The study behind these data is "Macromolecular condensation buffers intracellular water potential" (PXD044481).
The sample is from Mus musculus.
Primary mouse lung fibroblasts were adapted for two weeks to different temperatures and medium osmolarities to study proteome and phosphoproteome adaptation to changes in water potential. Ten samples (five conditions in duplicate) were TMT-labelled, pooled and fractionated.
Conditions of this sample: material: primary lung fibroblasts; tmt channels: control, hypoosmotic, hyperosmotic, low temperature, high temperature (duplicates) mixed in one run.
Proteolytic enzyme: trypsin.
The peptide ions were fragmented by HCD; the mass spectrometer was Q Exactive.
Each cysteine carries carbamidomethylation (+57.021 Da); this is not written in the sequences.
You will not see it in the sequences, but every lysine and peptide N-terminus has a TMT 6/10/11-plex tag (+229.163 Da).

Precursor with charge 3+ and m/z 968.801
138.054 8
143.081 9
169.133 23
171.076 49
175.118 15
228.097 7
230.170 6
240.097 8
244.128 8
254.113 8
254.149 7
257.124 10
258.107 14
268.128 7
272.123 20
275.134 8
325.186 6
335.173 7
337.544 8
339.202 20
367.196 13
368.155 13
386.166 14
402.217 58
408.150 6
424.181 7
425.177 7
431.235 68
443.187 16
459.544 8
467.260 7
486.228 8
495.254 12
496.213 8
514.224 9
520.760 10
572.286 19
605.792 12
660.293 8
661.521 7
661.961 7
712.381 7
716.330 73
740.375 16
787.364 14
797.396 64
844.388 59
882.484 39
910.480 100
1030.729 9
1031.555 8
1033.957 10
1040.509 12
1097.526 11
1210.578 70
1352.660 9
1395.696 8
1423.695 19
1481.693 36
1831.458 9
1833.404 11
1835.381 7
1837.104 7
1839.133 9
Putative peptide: GDP[+15.9949]GPAGLP[+15.9949]GSQGAP[+15.9949]GTP[+15.9949]GPVGAP[+15.9949]GDAGQR, 0.75
Precursor neutral mass: 2903.381 Da
Peak assignments:
138.054 8 ?
143.081 9 int P[+15.9949]G-CO
169.133 23 ?
171.076 49 int P[+15.9949]G
175.118 15 y1
228.097 7 ?
230.170 6 tag ion
240.097 8 int P[+15.9949]GS-H2O
244.128 8 ?
254.113 8 int P[+15.9949]GT-H2O
254.149 7 int GPV
257.124 10 int QGA
258.107 14 int P[+15.9949]GS
268.128 7 int P[+15.9949]GP
272.123 20 int P[+15.9949]GT
275.134 8 ?
325.186 6 int PVGA
335.173 7 ?
337.544 8 ?
339.202 20 int PAGL
367.196 13 int P[+15.9949]GPV
368.155 13 ?
386.166 14 int P[+15.9949]GSQ
402.217 58 b2
408.150 6 ?
424.181 7 ?
425.177 7 ?
431.235 68 y4
443.187 16 int P[+15.9949]GSQG
459.544 8 ?
467.260 7 ?
486.228 8 ?
495.254 12 int P[+15.9949]GPVGA
496.213 8 ?
514.224 9 int P[+15.9949]GSQGA
520.760 10 y11²⁺
572.286 19 b4
605.792 12 y13²⁺
660.293 8 ?
661.521 7 ?
661.961 7 ?
712.381 7 a6
716.330 73 y7
740.375 16 b6
787.364 14 y8
797.396 64 b7
844.388 59 y9
882.484 39 a8
910.480 100 b8
1030.729 9 ?
1031.555 8 ?
1033.957 10 ?
1040.509 12 y11
1097.526 11 y12
1210.578 70 y13
1352.660 9 b13
1395.696 8 a14
1423.695 19 b14
1481.693 36 y16
1831.458 9 ?
1833.404 11 ?
1835.381 7 ?
1837.104 7 ?
1839.133 9 ?